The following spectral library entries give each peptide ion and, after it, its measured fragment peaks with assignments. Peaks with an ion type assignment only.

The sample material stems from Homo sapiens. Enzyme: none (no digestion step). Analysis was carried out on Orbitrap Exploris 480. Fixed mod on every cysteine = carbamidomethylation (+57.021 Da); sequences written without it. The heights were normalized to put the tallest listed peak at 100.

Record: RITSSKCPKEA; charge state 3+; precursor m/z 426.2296
102.055: 41 "E immonium", 133.043: 34 "C(cam) immonium", 201.087: 93 "y2-H2O", 347.192: 25 "y3", 408.214: 40 "b7-H2O^2",
417.217: 62 "b7^2", 420.222: 42 "precursor-H2O^3", 420.552: 48 "precursor-NH3^3", 444.247: 100 "y4", 458.272: 42 "b4",
465.745: 30 "b8^2", 517.312: 35 "a5", 527.294: 27 "b5-H2O", 529.794: 81 "b9^2", 545.305: 94 "b5",
604.273: 64 "y5", 673.401: 80 "b6", 833.431: 32 "b7"
ID confidence: 99%

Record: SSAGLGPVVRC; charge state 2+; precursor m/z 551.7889
129.066: 3 "int(AG)", 147.076: 7 "a2", 157.061: 9 "b2-H2O", 175.071: 8 "b2", 179.048: 3 "y1",
216.098: 3 "int(SAG)", 228.098: 14 "b3-H2O", 285.120: 7 "b4-H2O", 303.131: 17 "b4", 315.674: 5 "y5^2",
335.149: 7 "y2", 344.184: 4 "y6^2", 388.220: 13 "a5", 398.204: 5 "b5-H2O", 416.214: 6 "b5",
434.217: 4 "y3", 455.225: 3 "b6-H2O", 464.758: 2 "y9^2", 542.786: 5 "precursor-H2O^2", 630.340: 44 "y5",
687.362: 100 "y6", 800.446: 14 "y7", 857.468: 30 "y8", 928.505: 11 "y9"
ID confidence: 99%